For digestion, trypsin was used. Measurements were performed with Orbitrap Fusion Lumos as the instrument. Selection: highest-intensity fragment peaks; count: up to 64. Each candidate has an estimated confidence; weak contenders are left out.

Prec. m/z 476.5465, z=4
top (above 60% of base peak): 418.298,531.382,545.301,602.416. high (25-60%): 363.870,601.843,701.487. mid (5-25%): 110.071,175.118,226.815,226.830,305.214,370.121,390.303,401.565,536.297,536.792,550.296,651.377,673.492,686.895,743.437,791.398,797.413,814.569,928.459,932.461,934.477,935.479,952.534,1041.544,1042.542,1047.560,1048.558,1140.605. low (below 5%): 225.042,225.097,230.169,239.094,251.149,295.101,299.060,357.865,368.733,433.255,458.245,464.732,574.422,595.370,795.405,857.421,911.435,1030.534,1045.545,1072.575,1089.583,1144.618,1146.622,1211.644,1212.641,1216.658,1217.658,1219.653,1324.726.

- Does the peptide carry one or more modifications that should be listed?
  Yes, record a TMTpro tag on the N-terminus and a TMTpro tag on K9.

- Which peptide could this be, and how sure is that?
  #1 (+304.21)-IIAVIHSEK(+304.21)ER (99%)

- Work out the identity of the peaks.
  {"110.07": "H immonium", "175.12": "y1", "225.10": "HS internal", "251.15": "IH internal", "305.21": "whole tag", "363.87": "y6+++", "368.73": "y3++", "390.30": "a1", "401.57": "y7+++", "418.30": "b1", "433.26": "y4++", "531.38": "b2", "536.30": "y6-H2O++", "536.79": "y6-NH3++", "545.30": "y6++", "574.42": "a3", "601.84": "y7++", "602.42": "b3", "651.38": "y8++", "673.49": "a4", "686.90": "y9++", "701.49": "b4", "743.44": "y10++", "814.57": "b5", "952.53": "y5", "1072.58": "y6-NH3"}